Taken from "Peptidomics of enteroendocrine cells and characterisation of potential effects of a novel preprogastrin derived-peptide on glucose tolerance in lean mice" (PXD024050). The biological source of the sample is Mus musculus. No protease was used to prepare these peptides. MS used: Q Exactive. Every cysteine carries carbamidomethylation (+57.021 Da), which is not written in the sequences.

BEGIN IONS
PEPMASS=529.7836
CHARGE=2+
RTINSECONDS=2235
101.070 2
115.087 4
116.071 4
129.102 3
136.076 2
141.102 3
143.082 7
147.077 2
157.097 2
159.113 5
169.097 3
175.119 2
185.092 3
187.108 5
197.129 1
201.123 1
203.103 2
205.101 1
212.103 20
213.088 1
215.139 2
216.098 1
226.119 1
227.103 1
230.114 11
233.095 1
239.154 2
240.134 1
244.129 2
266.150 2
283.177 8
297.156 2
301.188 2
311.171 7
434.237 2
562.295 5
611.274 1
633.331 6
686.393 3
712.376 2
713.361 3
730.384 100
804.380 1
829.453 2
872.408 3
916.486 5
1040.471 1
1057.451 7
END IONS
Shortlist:
* AASVPAQSTAR: near certain, 99%
Formula: C43H75N15O16
Calculated mass: 1057.5516 Da
Bond coverage: 7 of 10
Organism: Mus musculus
Observed mass: 1057.553 Da
Identified fragments: 101.07: imm(Q); 115.09: a2; 141.10: int(PA-CO); 143.08: b2; 159.11: int(SV-CO); 169.10: int(PA); 175.12: y1; 187.11: int(SV); 197.13: int(VP); 212.10: b3-H2O; 216.10: int(QS); 230.11: b3; 297.16: int(PAQ); 311.17: b4-H2O; 434.24: y4; 562.30: y5; 633.33: y6; 713.36: y7-NH3; 730.38: y7; 829.45: y8; 916.49: y9